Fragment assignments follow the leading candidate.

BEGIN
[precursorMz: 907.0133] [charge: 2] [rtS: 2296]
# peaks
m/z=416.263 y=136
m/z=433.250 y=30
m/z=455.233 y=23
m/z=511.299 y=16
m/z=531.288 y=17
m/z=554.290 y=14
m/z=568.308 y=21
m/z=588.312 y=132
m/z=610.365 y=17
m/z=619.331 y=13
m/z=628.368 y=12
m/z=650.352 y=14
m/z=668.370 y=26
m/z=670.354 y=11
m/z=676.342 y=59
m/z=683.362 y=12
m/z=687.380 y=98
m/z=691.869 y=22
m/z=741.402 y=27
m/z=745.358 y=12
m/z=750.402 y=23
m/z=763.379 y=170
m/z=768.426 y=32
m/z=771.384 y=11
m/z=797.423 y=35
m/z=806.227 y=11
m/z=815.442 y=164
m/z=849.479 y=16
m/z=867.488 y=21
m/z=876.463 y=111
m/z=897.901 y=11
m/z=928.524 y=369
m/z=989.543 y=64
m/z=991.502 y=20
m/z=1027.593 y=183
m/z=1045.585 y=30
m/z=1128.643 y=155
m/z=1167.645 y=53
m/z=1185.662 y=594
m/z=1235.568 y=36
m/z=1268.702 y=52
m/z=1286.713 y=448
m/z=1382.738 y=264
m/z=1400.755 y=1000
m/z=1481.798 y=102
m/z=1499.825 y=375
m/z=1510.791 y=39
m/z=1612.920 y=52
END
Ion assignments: {"416.263": "y4+", "531.288": "y5+ +D", "588.312": "y6+ +G", "687.380": "y7+ +V", "815.442": "y8+ +Q", "928.524": "y9+ +L", "1027.593": "y10+ +V", "1128.643": "y11+ +T", "1185.662": "y12+ +G", "1286.713": "y13+ +T", "1400.755": "y14+ +N", "1499.825": "y15+ +V", "1612.920": "y16+ +I", "628.368": "b6+", "670.354": "y7-NH3+", "797.423": "y8-H2O+", "1167.645": "y12-H2O+", "1268.702": "y13-H2O+", "1382.738": "y14-H2O+", "691.869": "y14-H2O++", "668.370": "b7-NH3+", "768.426": "b8-H2O+"}
Proposed sequence: VTIVNTGTVLQVGDGIAR, firm
Mods: none | Precursor mass error: +0.8 ppm | Share of listed intensity explained: 82% | Bond coverage: 13 of 17 | From protein: ATP synthase subunit alpha, chloroplastic (atpA, P56757) | Position in protein: 24-41 | Taxon: Arabidopsis thaliana | Measured neutral mass: 1812.012 Da | Specificity: one end was not made by the enzyme | Residues the ladder does not order: V1-T2, G15-R18

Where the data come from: In terms of species, the sample is from Arabidopsis thaliana. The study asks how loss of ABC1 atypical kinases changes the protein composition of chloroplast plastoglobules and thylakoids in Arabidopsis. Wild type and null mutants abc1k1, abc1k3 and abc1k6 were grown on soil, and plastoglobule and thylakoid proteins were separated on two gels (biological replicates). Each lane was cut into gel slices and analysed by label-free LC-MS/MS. Sample conditions: strain: Col-0; time: 2.5 weeks growth; medium: soil, 16 hour photoperiod. Proteins were digested with trypsin. Run on Q Exactive.